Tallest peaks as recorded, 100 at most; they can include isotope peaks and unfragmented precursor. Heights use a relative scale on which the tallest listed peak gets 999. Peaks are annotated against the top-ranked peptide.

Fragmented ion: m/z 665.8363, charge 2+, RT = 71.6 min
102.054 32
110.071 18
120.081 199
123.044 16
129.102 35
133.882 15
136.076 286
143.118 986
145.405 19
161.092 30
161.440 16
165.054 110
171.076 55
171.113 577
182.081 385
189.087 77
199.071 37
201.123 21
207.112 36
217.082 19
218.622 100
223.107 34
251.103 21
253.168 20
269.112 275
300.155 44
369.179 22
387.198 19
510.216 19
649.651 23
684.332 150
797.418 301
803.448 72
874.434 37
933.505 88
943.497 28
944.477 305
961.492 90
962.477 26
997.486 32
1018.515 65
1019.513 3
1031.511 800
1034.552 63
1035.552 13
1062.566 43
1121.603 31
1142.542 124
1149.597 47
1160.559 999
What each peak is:
* 182.08 = y1
* 269.11 = y2
* 684.33 = y6
* 797.42 = y7
* 944.48 = y8
* 1031.51 = y9
* 1160.56 = y10
* 171.11 = b2
* 300.16 = b3
* 803.45 = b7
* 961.49 = b9
* 1062.57 = b10
* 1149.60 = b11
* 251.10 = y2-H2O
* 510.22 = y5-H2O
* 1142.54 = y10-H2O
* 369.18 = b4-H2O
* 943.50 = b9-H2O
* 143.12 = a2
* 161.09 = internal TS-CO
* 171.08 = internal TS-H2O
* 189.09 = internal TS
* 199.07 = internal ES-H2O
* 217.08 = internal ES
* 102.05 = E immonium
* 120.08 = F immonium
* 136.08 = Y immonium
Ranking:
1) AVESFLRGTTSY 0.99
PTMs: none
Formula: C59H91N15O20
Theoretical neutral mass: 1329.6565 Da
Mass error: +1.2 ppm
Bond coverage: 9 of 11
From protein: Short transient receptor potential channel 4-associated protein (TRPC4AP, Q8TEL6)
Residues: 538-549
Taxon: Homo sapiens
Residues whose order the peaks leave open: A1-V2, G8-T9

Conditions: Material from Homo sapiens was analysed. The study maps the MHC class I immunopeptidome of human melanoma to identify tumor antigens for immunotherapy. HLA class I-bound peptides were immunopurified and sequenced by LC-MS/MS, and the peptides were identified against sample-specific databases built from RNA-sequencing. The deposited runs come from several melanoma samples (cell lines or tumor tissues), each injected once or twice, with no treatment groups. The sample: extract: MHC class I immunoprecipitated peptides. Protease: none. Instrument | orbitrap.